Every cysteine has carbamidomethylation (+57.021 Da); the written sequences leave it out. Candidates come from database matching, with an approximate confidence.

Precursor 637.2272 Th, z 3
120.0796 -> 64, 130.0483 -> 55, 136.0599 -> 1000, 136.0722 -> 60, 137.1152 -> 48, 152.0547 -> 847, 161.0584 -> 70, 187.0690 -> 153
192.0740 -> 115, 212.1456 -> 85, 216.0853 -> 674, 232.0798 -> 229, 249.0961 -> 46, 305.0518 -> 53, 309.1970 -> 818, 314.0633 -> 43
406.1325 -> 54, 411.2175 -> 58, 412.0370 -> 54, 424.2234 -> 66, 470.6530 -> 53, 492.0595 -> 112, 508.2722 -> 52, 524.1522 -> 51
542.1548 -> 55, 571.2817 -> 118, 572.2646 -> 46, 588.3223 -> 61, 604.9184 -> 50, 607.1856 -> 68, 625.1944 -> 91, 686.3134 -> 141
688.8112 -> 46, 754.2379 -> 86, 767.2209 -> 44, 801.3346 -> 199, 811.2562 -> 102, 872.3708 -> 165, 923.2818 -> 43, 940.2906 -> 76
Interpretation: EHCDT[Phospho]EGEADDFDPGK[Label:13C(6)15N(2)] (0.99)
Mods: phosphorylation on T5 and a heavy SILAC label on K16 | Molecular formula: C67[13C]6H105N18[15N]2O36PS | Calculated mass: 1908.6601 Da | Backbone bonds with an ion: 8 of 15 | Species: Homo sapiens | Precursor neutral mass: 1908.660 Da | Order not shown by the fragments: E1-D4, T5-E8, G15-K16
Fragment assignments:
309.1970 → y(3)+
801.3346 → y(7)+
872.3708 → y(8)+
686.3134 → y(6)+
571.2817 → y(5)+
811.2562 → b(7)-H3PO4+
625.1944 → b(5)-H3PO4+
754.2379 → b(6)-H3PO4+
212.1456 → y(2)+
940.2906 → b(8)-H3PO4+
424.2234 → y(4)+
120.0796 → immonium F
542.1548 → b(4)+
406.1325 → b(7)-H3PO4++
470.6530 → b(8)-H3PO4++
524.1522 → b(4)-H2O+
137.1152 → y(1)-H2O+
249.0961 → b(2)-H2O+

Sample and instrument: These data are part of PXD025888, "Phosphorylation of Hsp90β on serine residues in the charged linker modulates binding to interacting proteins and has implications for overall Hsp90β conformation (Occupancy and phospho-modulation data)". The analysed material came from Homo sapiens. The mass spectrometer used for acquisition was Orbitrap Fusion.